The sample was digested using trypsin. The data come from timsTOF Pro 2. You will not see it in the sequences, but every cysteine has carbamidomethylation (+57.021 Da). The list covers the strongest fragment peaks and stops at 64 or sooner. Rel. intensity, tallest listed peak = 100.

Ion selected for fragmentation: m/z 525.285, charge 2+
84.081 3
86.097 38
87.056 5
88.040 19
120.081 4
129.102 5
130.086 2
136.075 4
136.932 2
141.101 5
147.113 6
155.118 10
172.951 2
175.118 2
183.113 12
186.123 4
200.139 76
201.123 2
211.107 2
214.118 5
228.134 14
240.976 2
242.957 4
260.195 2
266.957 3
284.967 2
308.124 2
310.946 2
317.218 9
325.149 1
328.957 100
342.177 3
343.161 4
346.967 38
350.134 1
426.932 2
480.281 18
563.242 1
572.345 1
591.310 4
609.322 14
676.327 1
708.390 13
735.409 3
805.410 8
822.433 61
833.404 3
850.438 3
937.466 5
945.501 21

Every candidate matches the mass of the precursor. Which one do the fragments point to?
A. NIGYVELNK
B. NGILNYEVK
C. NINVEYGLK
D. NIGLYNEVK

The answer is C.

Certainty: 99%
Peaks accounted for: 84.081 immonium K-NH3, 86.097 immonium L/I, 87.056 a1, 129.102 y1-H2O, 130.086 y1-NH3, 136.075 immonium Y, 147.113 y1, 186.123 int. NV-CO, 200.139 a2, 211.107 b2-NH3, 214.118 int. NV, 228.134 b2, 260.195 y2, 317.218 y3, 325.149 b3-NH3, 342.177 b3, 343.161 int. NVE, 350.134 int. EYG, 480.281 y4, 591.310 y5-H2O, 609.322 y5, 708.390 y6, 805.410 y7-NH3, 822.433 y7